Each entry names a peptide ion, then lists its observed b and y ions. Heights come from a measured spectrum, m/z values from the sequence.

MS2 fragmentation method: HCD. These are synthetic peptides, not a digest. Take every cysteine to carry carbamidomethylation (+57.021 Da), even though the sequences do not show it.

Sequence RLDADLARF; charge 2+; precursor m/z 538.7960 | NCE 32
	166.086 : 310 (y1)
	270.192 : 100 (b2)
	385.219 : 430 (b3)
	456.257 : 410 (b4)
	506.309 : 779 (y4)
	571.283 : 999 (b5)
	621.336 : 90 (y5)
	684.367 : 320 (b6)
	692.373 : 360 (y6)
	755.405 : 270 (b7)
	807.400 : 180 (y7)
	920.484 : 170 (y8)

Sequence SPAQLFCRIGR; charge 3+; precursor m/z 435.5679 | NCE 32
	175.119 : 40 (y1)
	185.092 : 90 (b2)
	232.140 : 20 (y2)
	256.129 : 20 (b3)
	331.182 : 20 (y5²⁺)
	345.224 : 20 (y3)
	404.716 : 90 (y6²⁺)
	461.258 : 200 (y7²⁺)
	525.287 : 420 (y8²⁺)
	560.806 : 999 (y9²⁺)
	565.792 : 20 (b10²⁺)
	609.332 : 120 (y10²⁺)
	644.340 : 50 (b6)

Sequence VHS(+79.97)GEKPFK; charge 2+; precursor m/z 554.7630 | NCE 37
	147.113 : 340 (y1)
	237.135 : 999 (b2)
	294.181 : 210 (y2)
	391.234 : 689 (y3)
	505.229 : 220 (y8²⁺)
	519.329 : 190 (y4)
	590.197 : 60 (b5)
	705.393 : 230 (y6)
	718.292 : 50 (b6)
	872.391 : 110 (y7)

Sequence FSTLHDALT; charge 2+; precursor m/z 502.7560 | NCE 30
	120.066 : 999 (y1)
	233.150 : 130 (y2)
	235.108 : 190 (b2)
	336.155 : 20 (b3)
	351.166 : 120 (b6²⁺)
	385.706 : 60 (y7²⁺)
	386.685 : 120 (b7²⁺)
	429.222 : 350 (y8²⁺)
	556.273 : 100 (y5)
	586.298 : 70 (b5)
	669.357 : 40 (y6)
	701.325 : 160 (b6)
	770.404 : 130 (y7)
	772.362 : 829 (b7)
	857.436 : 260 (y8)
	885.446 : 290 (b8)

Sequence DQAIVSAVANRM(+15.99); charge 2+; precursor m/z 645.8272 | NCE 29
	166.053 : 60 (y1)
	244.093 : 549 (b2)
	315.130 : 999 (b3)
	322.154 : 30 (y2)
	428.214 : 350 (b4)
	436.197 : 80 (y3)
	507.234 : 230 (y4)
	527.282 : 90 (b5)
	606.303 : 200 (y5)
	614.314 : 40 (b6)
	677.340 : 180 (y6)
	685.352 : 30 (b7)
	764.372 : 669 (y7)
	784.420 : 20 (b8)
	863.440 : 799 (y8)
	976.524 : 200 (y9)
	1047.562 : 170 (y10)
	1125.601 : 10 (b11)

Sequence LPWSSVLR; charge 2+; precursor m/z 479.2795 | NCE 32
	175.119 : 60 (y1)
	211.144 : 100 (b2)
	288.203 : 20 (y2)
	374.211 : 10 (y6²⁺)
	387.271 : 50 (y3)
	397.223 : 20 (b3)
	422.737 : 869 (y7²⁺)
	474.303 : 130 (y4)
	561.336 : 959 (y5)
	747.415 : 999 (y6)
	844.468 : 260 (y7)

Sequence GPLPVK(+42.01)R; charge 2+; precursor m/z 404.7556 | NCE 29
	155.081 : 490 (b2)
	175.119 : 50 (y1)
	268.166 : 40 (b3)
	271.176 : 160 (y4²⁺)
	345.224 : 30 (y2)
	444.293 : 50 (y3)
	541.346 : 999 (y4)
	654.430 : 130 (y5)

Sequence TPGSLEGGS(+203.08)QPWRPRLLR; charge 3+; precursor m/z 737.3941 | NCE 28
	175.119 : 149 (y1)
	199.108 : 340 (b2)
	256.129 : 191 (b3)
	343.161 : 276 (b4)
	456.245 : 170 (b5)
	585.288 : 170 (b6)
	813.447 : 871 (y12²⁺)
	877.968 : 829 (y13²⁺)
	934.510 : 680 (y14²⁺)
	978.026 : 340 (y15²⁺)
	1006.537 : 999 (y16²⁺)
	1018.532 : 85 (b17²⁺)
	1055.064 : 85 (y17²⁺)

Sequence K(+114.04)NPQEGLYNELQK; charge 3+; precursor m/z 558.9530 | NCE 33
	147.113 : 190 (y1)
	227.624 : 20 (b3²⁺)
	259.153 : 20 (y4²⁺)
	275.171 : 190 (y2)
	291.653 : 30 (b4²⁺)
	356.175 : 50 (b5²⁺)
	357.188 : 320 (b2)
	384.685 : 30 (b6²⁺)
	388.255 : 200 (y3)
	397.706 : 70 (y6²⁺)
	454.241 : 30 (b3)
	517.298 : 170 (y4)
	582.299 : 190 (b4)
	631.341 : 589 (y5)
	659.836 : 60 (y11²⁺)
	711.342 : 70 (b5)
	768.363 : 470 (b6)
	794.404 : 999 (y6)
	881.448 : 200 (b7)
	907.488 : 110 (y7)
	964.510 : 270 (y8)
	1093.552 : 140 (y9)

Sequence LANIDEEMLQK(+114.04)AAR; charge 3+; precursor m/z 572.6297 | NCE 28
	175.119 : 619 (y1)
	185.128 : 849 (b2)
	246.156 : 270 (y2)
	299.171 : 500 (b3)
	317.193 : 490 (y3)
	344.198 : 240 (y5²⁺)
	400.741 : 180 (y6²⁺)
	527.282 : 120 (b5)
	530.782 : 150 (y8²⁺)
	559.331 : 679 (y4)
	595.303 : 190 (y9²⁺)
	652.817 : 639 (y10²⁺)
	687.390 : 999 (y5)
	709.359 : 549 (y11²⁺)
	766.380 : 879 (y12²⁺)
	800.474 : 619 (y6)
	801.899 : 619 (y13²⁺)
	931.514 : 500 (y7)
	1060.557 : 310 (y8)
	1189.599 : 140 (y9)
	1304.626 : 400 (y10)